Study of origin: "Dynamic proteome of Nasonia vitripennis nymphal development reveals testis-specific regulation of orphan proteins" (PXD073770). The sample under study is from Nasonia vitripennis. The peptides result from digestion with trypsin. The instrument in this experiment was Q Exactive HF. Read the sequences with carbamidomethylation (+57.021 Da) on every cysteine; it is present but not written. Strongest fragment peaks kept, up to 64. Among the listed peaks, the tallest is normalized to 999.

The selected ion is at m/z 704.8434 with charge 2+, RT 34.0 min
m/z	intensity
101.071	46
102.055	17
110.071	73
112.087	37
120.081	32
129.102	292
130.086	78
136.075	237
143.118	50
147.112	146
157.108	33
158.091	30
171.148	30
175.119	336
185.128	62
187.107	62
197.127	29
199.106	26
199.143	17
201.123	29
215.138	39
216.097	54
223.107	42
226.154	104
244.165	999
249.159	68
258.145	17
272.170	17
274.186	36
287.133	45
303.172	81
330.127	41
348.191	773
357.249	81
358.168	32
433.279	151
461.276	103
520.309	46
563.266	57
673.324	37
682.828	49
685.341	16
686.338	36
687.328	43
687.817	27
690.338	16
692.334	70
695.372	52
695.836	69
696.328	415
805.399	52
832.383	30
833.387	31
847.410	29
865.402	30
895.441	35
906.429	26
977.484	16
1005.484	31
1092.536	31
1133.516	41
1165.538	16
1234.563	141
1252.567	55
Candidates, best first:
  RCNLFNTVNDR [almost certain]
Monoisotopic mass: 1407.6677 Da | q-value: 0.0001 | Measured neutral mass: 1407.672 Da | Residues the ladder does not order: N3-L4, F5-T7, N9-D10
Annotated peaks:
* 175.119 = y1
* 865.402 = y7
* 1092.536 = y9
* 1252.567 = y10
* 906.429 = b7
* 1005.484 = b8
* 1234.563 = b10
* 157.108 = y1-H2O
* 158.091 = y1-NH3
* 847.410 = y7-H2O
* 673.324 = b5-H2O
* 695.836 = parent-H2O^2
* 696.328 = parent-NH3^2
* 112.087 = R-NH3 immonium
* 120.081 = F immonium